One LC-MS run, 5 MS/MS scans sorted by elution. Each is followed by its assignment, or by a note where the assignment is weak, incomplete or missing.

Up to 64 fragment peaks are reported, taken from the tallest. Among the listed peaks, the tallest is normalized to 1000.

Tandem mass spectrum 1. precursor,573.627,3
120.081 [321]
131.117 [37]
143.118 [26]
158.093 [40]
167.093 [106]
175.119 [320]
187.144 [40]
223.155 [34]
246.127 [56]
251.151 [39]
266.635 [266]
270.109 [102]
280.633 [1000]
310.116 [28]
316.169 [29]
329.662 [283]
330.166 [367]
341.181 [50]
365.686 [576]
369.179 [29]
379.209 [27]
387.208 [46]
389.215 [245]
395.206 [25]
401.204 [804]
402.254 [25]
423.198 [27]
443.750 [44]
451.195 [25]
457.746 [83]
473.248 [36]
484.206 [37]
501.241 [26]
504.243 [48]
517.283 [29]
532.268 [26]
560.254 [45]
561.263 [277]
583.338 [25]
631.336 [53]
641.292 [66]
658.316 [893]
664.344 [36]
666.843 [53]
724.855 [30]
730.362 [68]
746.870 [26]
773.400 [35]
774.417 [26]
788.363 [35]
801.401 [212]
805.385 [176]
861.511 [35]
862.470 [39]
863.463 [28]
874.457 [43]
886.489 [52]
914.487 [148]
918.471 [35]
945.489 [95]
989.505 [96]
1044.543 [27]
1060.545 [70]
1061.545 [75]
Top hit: HLDH(+57.02)VAALFPGDVDR
How sure: very low, 25%
Other candidates: HLD(+57.02)HVAALFPGDVDR (very low, 20%); (+57.02)-HLDHVAALFPGDVDR (very low, 15%); H(+57.02)LDHVAALFPGDVDR (very low, 10%)
Positional isomers that this scan does not fully resolve.
What each peak is (top candidate):
120.081 [321] "imm(F)"
131.117 [37] "unknown"
143.118 [26] "unknown"
158.093 [40] "y1-NH3"
167.093 [106] "unknown"
175.119 [320] "y1"
187.144 [40] "unknown"
223.155 [34] "a2"
246.127 [56] "unknown"
251.151 [39] "b2"
266.635 [266] "unknown"
270.109 [102] "int PGD"
280.633 [1000] "b4++"
310.116 [28] "int DH(+57.02)"
316.169 [29] "unknown"
329.662 [283] "y6++"
330.166 [367] "b5++"
341.181 [50] "unknown"
365.686 [576] "b6++"
369.179 [29] "int PGDV"
379.209 [27] "unknown"
387.208 [46] "unknown"
389.215 [245] "y3"
395.206 [25] "unknown"
401.204 [804] "b7++"
402.254 [25] "unknown"
423.198 [27] "int LDH(+57.02)"
443.750 [44] "unknown"
451.195 [25] "unknown"
457.746 [83] "b8++"
473.248 [36] "unknown"
484.206 [37] "int PGDVD"
501.241 [26] "unknown"
504.243 [48] "y4"
517.283 [29] "unknown"
532.268 [26] "unknown"
560.254 [45] "b4"
561.263 [277] "y5"
583.338 [25] "unknown"
631.336 [53] "unknown"
641.292 [66] "y6-NH3"
658.316 [893] "y6"
664.344 [36] "unknown"
666.843 [53] "unknown"
724.855 [30] "unknown"
730.362 [68] "b6"
746.870 [26] "unknown"
773.400 [35] "unknown"
774.417 [26] "unknown"
788.363 [35] "y7-NH3"
801.401 [212] "b7"
805.385 [176] "y7"
861.511 [35] "unknown"
862.470 [39] "unknown"
863.463 [28] "unknown"
874.457 [43] "unknown"
886.489 [52] "a8"
914.487 [148] "b8"
918.471 [35] "y8"
945.489 [95] "unknown"
989.505 [96] "y9"
1044.543 [27] "unknown"
1060.545 [70] "y10"
1061.545 [75] "b9"

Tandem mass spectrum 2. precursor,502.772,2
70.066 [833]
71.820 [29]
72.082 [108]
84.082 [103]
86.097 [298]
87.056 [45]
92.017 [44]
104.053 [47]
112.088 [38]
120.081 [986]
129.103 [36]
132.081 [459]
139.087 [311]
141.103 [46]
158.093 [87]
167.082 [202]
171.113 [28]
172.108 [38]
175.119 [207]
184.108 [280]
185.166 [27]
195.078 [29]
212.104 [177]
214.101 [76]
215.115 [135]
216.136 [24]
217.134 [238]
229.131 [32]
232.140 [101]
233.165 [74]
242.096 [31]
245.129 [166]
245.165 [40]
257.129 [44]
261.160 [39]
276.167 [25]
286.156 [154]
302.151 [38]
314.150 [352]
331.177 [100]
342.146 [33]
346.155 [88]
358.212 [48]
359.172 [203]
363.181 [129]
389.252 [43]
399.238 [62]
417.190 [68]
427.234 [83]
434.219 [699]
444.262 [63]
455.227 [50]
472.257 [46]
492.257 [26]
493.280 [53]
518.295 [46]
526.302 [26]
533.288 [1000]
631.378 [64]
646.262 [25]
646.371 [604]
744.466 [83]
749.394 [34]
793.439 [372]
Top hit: (+57.02)-GPFLVAMGR
How sure: medium, 70%
Other candidates: nothing close
What each peak is:
70.066 [833] "imm(P)"
71.820 [29] "unknown"
72.082 [108] "imm(V)"
84.082 [103] "unknown"
86.097 [298] "imm(L/I)"
87.056 [45] "a1"
92.017 [44] "unknown"
104.053 [47] "imm(M)"
112.088 [38] "imm(R-NH3)"
120.081 [986] "imm(F)"
129.103 [36] "unknown"
132.081 [459] "unknown"
139.087 [311] "unknown"
141.103 [46] "unknown"
158.093 [87] "y1-NH3"
167.082 [202] "unknown"
171.113 [28] "int VA"
172.108 [38] "unknown"
175.119 [207] "y1"
184.108 [280] "a2"
185.166 [27] "unknown"
195.078 [29] "unknown"
212.104 [177] "b2"
214.101 [76] "unknown"
215.115 [135] "y2-NH3"
216.136 [24] "unknown"
217.134 [238] "int PF-CO"
229.131 [32] "unknown"
232.140 [101] "y2"
233.165 [74] "int FL-CO"
242.096 [31] "unknown"
245.129 [166] "int PF"
245.165 [40] "unknown"
257.129 [44] "unknown"
261.160 [39] "int FL"
276.167 [25] "unknown"
286.156 [154] "unknown"
302.151 [38] "int VAM"
314.150 [352] "unknown"
331.177 [100] "a3"
342.146 [33] "unknown"
346.155 [88] "y3-NH3"
358.212 [48] "int PFL"
359.172 [203] "b3"
363.181 [129] "y3"
389.252 [43] "unknown"
399.238 [62] "unknown"
417.190 [68] "y4-NH3"
427.234 [83] "unknown"
434.219 [699] "y4"
444.262 [63] "a4"
455.227 [50] "unknown"
472.257 [46] "b4"
492.257 [26] "unknown"
493.280 [53] "unknown"
518.295 [46] "unknown"
526.302 [26] "unknown"
533.288 [1000] "y5"
631.378 [64] "unknown"
646.262 [25] "unknown"
646.371 [604] "y6"
744.466 [83] "unknown"
749.394 [34] "unknown"
793.439 [372] "y7"

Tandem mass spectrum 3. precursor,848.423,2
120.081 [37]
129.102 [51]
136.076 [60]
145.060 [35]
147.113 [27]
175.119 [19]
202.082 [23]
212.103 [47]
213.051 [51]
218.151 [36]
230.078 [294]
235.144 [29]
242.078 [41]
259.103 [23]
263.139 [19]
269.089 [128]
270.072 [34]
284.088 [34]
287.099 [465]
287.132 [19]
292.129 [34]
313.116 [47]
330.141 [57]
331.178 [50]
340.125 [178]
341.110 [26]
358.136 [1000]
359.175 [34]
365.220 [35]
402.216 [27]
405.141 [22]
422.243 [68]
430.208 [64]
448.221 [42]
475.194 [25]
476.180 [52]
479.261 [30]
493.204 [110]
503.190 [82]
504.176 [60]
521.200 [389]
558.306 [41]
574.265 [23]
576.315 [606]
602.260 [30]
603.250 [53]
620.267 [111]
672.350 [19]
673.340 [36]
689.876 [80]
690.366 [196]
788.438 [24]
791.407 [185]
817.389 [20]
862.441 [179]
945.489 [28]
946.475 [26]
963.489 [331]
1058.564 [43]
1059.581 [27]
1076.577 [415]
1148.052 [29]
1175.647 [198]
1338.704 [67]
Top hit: (+57.02)-DGGAYVLTATNPGGFAK
How sure: very low, 35%
Other candidates: D(+57.02)GGAYVLTATNPGGFAK (very low, 15%)
Positional isomers that this scan does not fully resolve.
What each peak is (top candidate):
120.081 [37] "imm(F)"
129.102 [51] "y1-H2O"
136.076 [60] "imm(Y)"
145.060 [35] "a1"
147.113 [27] "y1"
175.119 [19] "unknown"
202.082 [23] "a2"
212.103 [47] "int NP"
213.051 [51] "unknown"
218.151 [36] "y2"
230.078 [294] "b2"
235.144 [29] "int YV-CO"
242.078 [41] "unknown"
259.103 [23] "a3"
263.139 [19] "int YV"
269.089 [128] "b3-H2O"
270.072 [34] "unknown"
284.088 [34] "unknown"
287.099 [465] "b3"
287.132 [19] "unknown"
292.129 [34] "int GAY"
313.116 [47] "unknown"
330.141 [57] "a4"
331.178 [50] "unknown"
340.125 [178] "b4-H2O"
341.110 [26] "unknown"
358.136 [1000] "b4"
359.175 [34] "int PGGF"
365.220 [35] "y3"
402.216 [27] "unknown"
405.141 [22] "unknown"
422.243 [68] "y4"
430.208 [64] "int PGGFA"
448.221 [42] "unknown"
475.194 [25] "unknown"
476.180 [52] "unknown"
479.261 [30] "y5"
493.204 [110] "a5"
503.190 [82] "b5-H2O"
504.176 [60] "unknown"
521.200 [389] "b5"
558.306 [41] "unknown"
574.265 [23] "unknown"
576.315 [606] "y6"
602.260 [30] "b6-H2O"
603.250 [53] "unknown"
620.267 [111] "b6"
672.350 [19] "unknown"
673.340 [36] "y7-NH3"
689.876 [80] "unknown"
690.366 [196] "y7"
788.438 [24] "unknown"
791.407 [185] "y8"
817.389 [20] "unknown"
862.441 [179] "y9"
945.489 [28] "y10-H2O"
946.475 [26] "y10-NH3"
963.489 [331] "y10"
1058.564 [43] "y11-H2O"
1059.581 [27] "unknown"
1076.577 [415] "y11"
1148.052 [29] "unknown"
1175.647 [198] "y12"
1338.704 [67] "y13"

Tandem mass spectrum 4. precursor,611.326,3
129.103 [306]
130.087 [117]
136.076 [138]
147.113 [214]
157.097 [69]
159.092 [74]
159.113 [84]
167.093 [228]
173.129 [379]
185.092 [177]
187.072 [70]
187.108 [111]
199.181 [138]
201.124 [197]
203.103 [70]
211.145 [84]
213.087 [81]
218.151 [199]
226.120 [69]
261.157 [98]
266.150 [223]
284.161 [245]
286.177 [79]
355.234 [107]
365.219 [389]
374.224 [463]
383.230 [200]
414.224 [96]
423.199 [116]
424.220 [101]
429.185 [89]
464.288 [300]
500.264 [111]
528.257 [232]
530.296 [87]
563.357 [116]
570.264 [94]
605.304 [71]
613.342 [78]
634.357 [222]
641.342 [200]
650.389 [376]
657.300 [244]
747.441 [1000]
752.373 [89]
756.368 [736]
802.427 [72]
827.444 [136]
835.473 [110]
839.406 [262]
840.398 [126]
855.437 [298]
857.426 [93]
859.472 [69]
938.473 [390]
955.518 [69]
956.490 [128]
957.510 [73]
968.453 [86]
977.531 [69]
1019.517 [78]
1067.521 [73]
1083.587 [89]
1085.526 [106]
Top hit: (+57.02)-VSFHLDVTEPSVVFAK
How sure: low, 45%
Other candidates: VSFH(+57.02)LDVTEPSVVFAK (very low, 20%)
Positional isomers that this scan does not fully resolve.
What each peak is (top candidate):
129.103 [306] "a1"
130.087 [117] "y1-NH3"
136.076 [138] "unknown"
147.113 [214] "y1"
157.097 [69] "b1"
159.092 [74] "unknown"
159.113 [84] "int SV-CO"
167.093 [228] "unknown"
173.129 [379] "unknown"
185.092 [177] "int PS"
187.072 [70] "unknown"
187.108 [111] "int SV"
199.181 [138] "unknown"
201.124 [197] "y2-NH3"
203.103 [70] "unknown"
211.145 [84] "unknown"
213.087 [81] "unknown"
218.151 [199] "y2"
226.120 [69] "b2-H2O"
261.157 [98] "unknown"
266.150 [223] "int PSV-H2O"
284.161 [245] "int PSV"
286.177 [79] "int SVV"
355.234 [107] "unknown"
365.219 [389] "y3"
374.224 [463] "y7++"
383.230 [200] "int PSVV"
414.224 [96] "unknown"
423.199 [116] "unknown"
424.220 [101] "unknown"
429.185 [89] "unknown"
464.288 [300] "y4"
500.264 [111] "a4"
528.257 [232] "b4"
530.296 [87] "y10-NH3++"
563.357 [116] "y5"
570.264 [94] "unknown"
605.304 [71] "unknown"
613.342 [78] "unknown"
634.357 [222] "unknown"
641.342 [200] "b5"
650.389 [376] "y6"
657.300 [244] "unknown"
747.441 [1000] "y7"
752.373 [89] "unknown"
756.368 [736] "b6"
802.427 [72] "unknown"
827.444 [136] "a7"
835.473 [110] "unknown"
839.406 [262] "unknown"
840.398 [126] "unknown"
855.437 [298] "b7"
857.426 [93] "unknown"
859.472 [69] "unknown"
938.473 [390] "b8-H2O"
955.518 [69] "unknown"
956.490 [128] "b8"
957.510 [73] "unknown"
968.453 [86] "unknown"
977.531 [69] "y9"
1019.517 [78] "unknown"
1067.521 [73] "b9-H2O"
1083.587 [89] "unknown"
1085.526 [106] "b9"

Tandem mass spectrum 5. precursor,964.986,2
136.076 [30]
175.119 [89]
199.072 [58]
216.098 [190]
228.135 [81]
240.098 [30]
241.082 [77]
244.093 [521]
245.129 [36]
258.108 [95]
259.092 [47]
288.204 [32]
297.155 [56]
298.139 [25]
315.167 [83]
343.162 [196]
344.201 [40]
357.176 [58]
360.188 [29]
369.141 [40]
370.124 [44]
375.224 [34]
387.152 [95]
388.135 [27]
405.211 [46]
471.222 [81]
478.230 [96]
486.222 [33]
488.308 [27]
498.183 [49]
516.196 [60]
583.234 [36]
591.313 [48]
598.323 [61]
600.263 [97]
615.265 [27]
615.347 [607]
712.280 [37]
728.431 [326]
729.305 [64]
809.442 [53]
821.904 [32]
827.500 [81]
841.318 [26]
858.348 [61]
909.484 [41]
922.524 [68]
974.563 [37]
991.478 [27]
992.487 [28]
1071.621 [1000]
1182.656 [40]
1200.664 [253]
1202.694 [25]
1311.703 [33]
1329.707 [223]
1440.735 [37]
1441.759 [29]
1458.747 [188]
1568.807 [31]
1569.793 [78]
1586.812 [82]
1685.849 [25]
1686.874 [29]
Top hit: (+57.02)-GEVQEEEPFVLPLTER
How sure: medium, 70%
Other candidates: nothing close
What each peak is:
136.076 [30] "unknown"
175.119 [89] "y1"
199.072 [58] "unknown"
216.098 [190] "a2"
228.135 [81] "int VQ"
240.098 [30] "int QE-H2O"
241.082 [77] "int EE-H2O"
244.093 [521] "b2"
245.129 [36] "int PF"
258.108 [95] "int QE"
259.092 [47] "int EE"
288.204 [32] "unknown"
297.155 [56] "unknown"
298.139 [25] "unknown"
315.167 [83] "a3"
343.162 [196] "b3"
344.201 [40] "unknown"
357.176 [58] "int EVQ"
360.188 [29] "unknown"
369.141 [40] "int QEE-H2O"
370.124 [44] "int EEE-H2O"
375.224 [34] "unknown"
387.152 [95] "int QEE"
388.135 [27] "int EEE"
405.211 [46] "y3"
471.222 [81] "b4"
478.230 [96] "unknown"
486.222 [33] "int EVQE"
488.308 [27] "unknown"
498.183 [49] "unknown"
516.196 [60] "int QEEE"
583.234 [36] "b5-NH3"
591.313 [48] "unknown"
598.323 [61] "y5-NH3"
600.263 [97] "b5"
615.265 [27] "unknown"
615.347 [607] "y5"
712.280 [37] "b6-NH3"
728.431 [326] "y6"
729.305 [64] "b6"
809.442 [53] "unknown"
821.904 [32] "unknown"
827.500 [81] "y7"
841.318 [26] "b7-NH3"
858.348 [61] "b7"
909.484 [41] "unknown"
922.524 [68] "unknown"
974.563 [37] "y8"
991.478 [27] "unknown"
992.487 [28] "unknown"
1071.621 [1000] "y9"
1182.656 [40] "y10-H2O"
1200.664 [253] "y10"
1202.694 [25] "unknown"
1311.703 [33] "y11-H2O"
1329.707 [223] "y11"
1440.735 [37] "y12-H2O"
1441.759 [29] "unknown"
1458.747 [188] "y12"
1568.807 [31] "y13-H2O"
1569.793 [78] "y13-NH3"
1586.812 [82] "y13"
1685.849 [25] "unknown"
1686.874 [29] "unknown"

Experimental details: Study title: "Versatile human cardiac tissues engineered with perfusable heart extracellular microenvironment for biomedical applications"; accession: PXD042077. Organism(s): Sus scrofa domesticus. Experimental condition: material: decellularized heart extracellular matrix hydrogel. The digesting enzyme was trypsin. Data were collected with HCD fragmentation on Q Exactive HF.